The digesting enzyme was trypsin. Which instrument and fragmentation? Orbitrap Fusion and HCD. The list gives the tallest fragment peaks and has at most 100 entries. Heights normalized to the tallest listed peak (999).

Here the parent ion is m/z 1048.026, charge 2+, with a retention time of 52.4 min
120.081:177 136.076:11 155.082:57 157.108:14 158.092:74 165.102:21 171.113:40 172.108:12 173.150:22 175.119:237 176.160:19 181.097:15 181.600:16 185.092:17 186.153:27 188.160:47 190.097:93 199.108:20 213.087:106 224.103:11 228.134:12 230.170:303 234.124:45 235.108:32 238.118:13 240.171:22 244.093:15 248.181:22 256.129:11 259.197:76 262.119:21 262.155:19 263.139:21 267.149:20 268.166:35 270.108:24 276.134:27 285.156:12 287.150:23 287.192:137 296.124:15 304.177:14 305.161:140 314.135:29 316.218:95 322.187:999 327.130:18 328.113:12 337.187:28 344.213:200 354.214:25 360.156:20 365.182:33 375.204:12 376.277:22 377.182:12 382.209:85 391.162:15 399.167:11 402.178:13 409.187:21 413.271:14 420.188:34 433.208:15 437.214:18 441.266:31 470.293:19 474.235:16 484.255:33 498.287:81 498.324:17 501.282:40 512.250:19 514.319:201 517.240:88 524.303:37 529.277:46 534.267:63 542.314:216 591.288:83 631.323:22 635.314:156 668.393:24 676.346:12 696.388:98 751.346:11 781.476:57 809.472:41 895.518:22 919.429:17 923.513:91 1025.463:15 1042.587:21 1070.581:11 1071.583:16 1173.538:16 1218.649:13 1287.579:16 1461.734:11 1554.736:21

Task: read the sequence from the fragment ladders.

The precursor has m/z 1048.026 and charge 2+, which gives a neutral mass of 2094.037 Da.

Beginning at water plus a proton (19.018), read the y ions from the C-terminus:
y1 175.119: +156.101 = R
y2 322.187: +147.068 = F
y3 437.214: +115.027 = D
y4 534.267: +97.053 = P
y5 635.314: +101.047 = T
y? 1025.463: +390.149 = a gap (residues unknown)
Gap between the last y ion and the whole peptide (MH+): 1069.58 = a gap (residues unknown)

b ions in order from the N-terminus, measured from a proton (1.007):
b1 287.192: +286.185 = G with the terminal +229.16
b2 344.213: +57.021 = G
b3 441.266: +97.053 = P
b4 542.314: +101.048 = T
b6 696.388: +154.074 = a gap that could be G + P
b7 809.472: +113.084 = L/I
b8 923.513: +114.041 = N
b9 1070.581: +147.068 = F

Partial sequence: [TMT6plex]-GGPT{154.074}LNF{390.149}TPDFR. Mass does not tell L from I, so L stands for either.

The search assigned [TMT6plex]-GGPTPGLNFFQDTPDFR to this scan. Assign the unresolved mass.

Gap 154.074 -> PG (154.074)
Gap 390.149 -> FQD (390.154)
Whole peptide: calculated 2094.037 Da, measured 2094.037.

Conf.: 0.99
Peaks accounted for: immonium F (120.081) | internal GP (155.082) | y1-H2O (157.108) | y1-NH3 (158.092) | internal GL (171.113) | y1 (175.119) | internal PT-H2O (181.097) | internal PD-CO (185.092) | internal PT (199.108) | internal PD (213.087) | internal LN (228.134) | tag ion (230.170) | internal NF-CO (234.124) | internal GPT-H2O (238.118) | internal QD (244.093) | internal GPT (256.129) | a1 (259.197) | internal NF (262.119) | internal PGL (268.166) | internal FQ (276.134) | internal GLN (285.156) | b1 (287.192) | internal DTP-H2O (296.124) | y2-H2O (304.177) | y2-NH3 (305.161) | internal DTP (314.135) | a2 (316.218) | y2 (322.187) | b2 (344.213) | internal PDF (360.156) | internal LNF (375.204) | internal PGLN (382.209) | internal FQD (391.162) | internal NFF (409.187) | a3 (413.271) | y3-NH3 (420.188) | y3 (437.214) | b3 (441.266) | a4 (514.319) | y4-NH3 (517.240) | b4-H2O (524.303) | internal PGLNF (529.277) | y4 (534.267) | b4 (542.314) | y5 (635.314) | a6 (668.393) | internal PGLNFF (676.346) | b6 (696.388) | a7 (781.476) | b7 (809.472) | a8 (895.518) | b8 (923.513) | y8 (1025.463) | a9 (1042.587) | b9 (1070.581)